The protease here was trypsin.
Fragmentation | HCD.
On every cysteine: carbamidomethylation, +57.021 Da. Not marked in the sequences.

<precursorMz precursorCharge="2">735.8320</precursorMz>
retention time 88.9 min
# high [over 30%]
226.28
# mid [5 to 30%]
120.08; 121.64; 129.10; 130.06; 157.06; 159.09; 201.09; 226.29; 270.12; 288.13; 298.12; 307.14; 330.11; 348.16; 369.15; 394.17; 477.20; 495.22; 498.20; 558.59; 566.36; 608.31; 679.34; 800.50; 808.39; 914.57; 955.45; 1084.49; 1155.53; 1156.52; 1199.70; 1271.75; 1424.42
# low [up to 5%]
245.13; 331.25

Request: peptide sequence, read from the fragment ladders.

The precursor, m/z 735.8320 with charge state 2+, has neutral mass 1469.649 Da.

y series, read from the C-terminus, beginning at water plus a proton (19.018):
y2 307.14: +288.12 = a gap that fits C(+57.02) + K (order open)
y3 394.17: +87.03 = S
y4 495.22: +101.05 = T
y5 608.31: +113.09 = L/I
y6 679.34: +71.03 = A
y7 808.39: +129.05 = E
y8 955.45: +147.06 = F
y9 1084.49: +129.04 = E
y10 1155.53: +71.04 = A
Remainder from the last y ion to MH+: 315.13 = a gap that fits E + W (order open)

Putting the steps together: [gap 315.13]AEFEALTS[gap 288.12]. This is not a full sequence. L stands for leucine or isoleucine, which have the same mass.

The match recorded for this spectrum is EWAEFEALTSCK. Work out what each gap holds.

EW weighs 315.122, for the gap of 315.13.
C[Carbamidomethyl]K weighs 288.126, for the gap of 288.12.
Total: 1469.650 Da calculated, 1469.649 Da from the precursor.

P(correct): 0.99
Marked peaks: 120.08 imm. F | 129.10 y1-H2O | 159.09 imm. W | 201.09 int. AE | 288.13 a2 | 298.12 b2-H2O | 307.14 y2 | 348.16 int. AEF | 369.15 b3-H2O | 394.17 y3 | 495.22 y4 | 498.20 b4-H2O | 608.31 y5 | 679.34 y6 | 808.39 y7 | 955.45 y8 | 1084.49 y9 | 1155.53 y10